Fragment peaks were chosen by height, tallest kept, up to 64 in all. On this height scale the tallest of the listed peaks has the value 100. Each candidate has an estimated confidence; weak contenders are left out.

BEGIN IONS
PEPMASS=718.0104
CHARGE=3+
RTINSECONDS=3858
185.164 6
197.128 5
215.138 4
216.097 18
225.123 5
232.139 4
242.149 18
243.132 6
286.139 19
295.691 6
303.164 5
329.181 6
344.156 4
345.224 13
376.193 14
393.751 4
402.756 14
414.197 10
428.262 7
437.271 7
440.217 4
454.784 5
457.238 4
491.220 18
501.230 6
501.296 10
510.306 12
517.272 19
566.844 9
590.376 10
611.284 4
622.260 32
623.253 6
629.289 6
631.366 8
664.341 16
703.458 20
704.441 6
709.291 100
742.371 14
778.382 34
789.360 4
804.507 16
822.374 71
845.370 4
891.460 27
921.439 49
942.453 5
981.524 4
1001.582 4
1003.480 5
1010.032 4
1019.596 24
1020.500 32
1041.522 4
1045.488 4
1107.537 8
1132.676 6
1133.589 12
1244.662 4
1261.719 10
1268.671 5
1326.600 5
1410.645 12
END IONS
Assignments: 376.193 y3 | 491.220 y4 | 622.260 y5 | 709.291 y6 | 822.374 y7 | 921.439 y8 | 1107.537 y10 | 1410.645 y13 | 286.139 b2 | 414.197 b3 | 501.230 b4 | 629.289 b5 | 742.371 b6 | 1003.480 y9-17 | 216.097 internal QS | 242.149 internal LQ | 329.181 internal LQS | 344.156 internal QSQ | 457.238 internal LQSQ
Proposed peptide: [+43.0058]-ELQSQISDTSVVLSMDNSR - 0.99
Modifications: carbamylation on the N-terminus
Chemical formula: C86H146N26O36S
Calculated mass: 2151.0114 Da
Mass error: -0.9 ppm
Explained intensity: 50%
Bonds covered: 12 of 18
Neutral mass: 2151.009 Da
Order not shown by the fragments: E1-L2, S7-T9, S10-V11, N17-R19

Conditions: The sample under study is from Homo sapiens. Sample details: strain: BT-474; material: cultured breast cancer cells; extract: full proteome, hydrophilic strong anion exchange fractionation; fraction: 11. How were the ions fragmented? By HCD.